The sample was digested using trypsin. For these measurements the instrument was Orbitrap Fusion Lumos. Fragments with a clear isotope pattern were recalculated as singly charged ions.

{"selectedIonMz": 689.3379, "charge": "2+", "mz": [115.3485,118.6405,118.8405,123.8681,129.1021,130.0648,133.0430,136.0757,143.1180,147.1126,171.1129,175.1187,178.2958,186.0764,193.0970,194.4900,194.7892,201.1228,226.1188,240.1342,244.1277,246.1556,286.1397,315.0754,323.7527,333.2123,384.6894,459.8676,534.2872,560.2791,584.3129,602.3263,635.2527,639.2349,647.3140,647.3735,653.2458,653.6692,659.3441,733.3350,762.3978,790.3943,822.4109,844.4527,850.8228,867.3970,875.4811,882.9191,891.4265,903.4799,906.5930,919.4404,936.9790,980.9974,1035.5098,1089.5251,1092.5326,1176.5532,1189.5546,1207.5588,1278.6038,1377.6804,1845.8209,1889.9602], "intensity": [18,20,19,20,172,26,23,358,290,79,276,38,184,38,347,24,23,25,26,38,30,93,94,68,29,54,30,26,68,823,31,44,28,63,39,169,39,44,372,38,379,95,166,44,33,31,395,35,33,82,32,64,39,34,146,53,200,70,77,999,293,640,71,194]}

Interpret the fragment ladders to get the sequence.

A neutral mass of 1376.661 Da follows from the precursor at m/z 689.3379 with charge 2+.

Here is the y series, read from the C-terminus and starting from water plus a proton (19.018):
y1 147.1126: +128.0948 = K
y3 333.2123: +186.0997 = possibly S + V (order not shown)
y5 534.2872: +201.0749 = possibly N + S (order not shown)
y6 647.3735: +113.0863 = L/I
y7 762.3978: +115.0243 = D
y8 875.4811: +113.0833 = L/I
y9 1035.5098: +160.0287 = C(+57.02)
y10 1092.5326: +57.0228 = G
y11 1207.5588: +115.0262 = maybe D
y12 1278.6038: +71.0450 = A
Difference between MH+ and the last y ion: 99.06 = V

b series, reading in from the N-terminus, initial value a proton (1.007):
b2 171.1129: +170.1056 = possibly A + V, or G + L/I (order not shown)
b3 286.1397: +115.0268 = maybe D

The steps fix VA(115.0268 Da)GC[+57.0215]LDL(201.0749 Da)(186.0997 Da)K, where a mass stands for residues that they leave open. Each L may be isoleucine.

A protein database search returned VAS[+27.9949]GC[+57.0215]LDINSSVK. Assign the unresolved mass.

S[+27.9949] weighs 115.027, for the gap of 115.0268.
NS weighs 201.075, for the gap of 201.0749.
SV weighs 186.100, for the gap of 186.0997.
Calculated mass 1376.661 Da; observed 1376.661 Da.

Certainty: 0.90
Fragment assignments: 147.1126: y1; 333.2123: y3; 534.2872: y5; 647.3735: y6; 762.3978: y7; 875.4811: y8; 1035.5098: y9; 1092.5326: y10; 1207.5588: y11; 1278.6038: y12; 171.1129: b2; 286.1397: b3; 129.1021: y1-H2O; 1189.5546: y11-H2O; 143.1180: a2; 133.0430: immonium C(cam)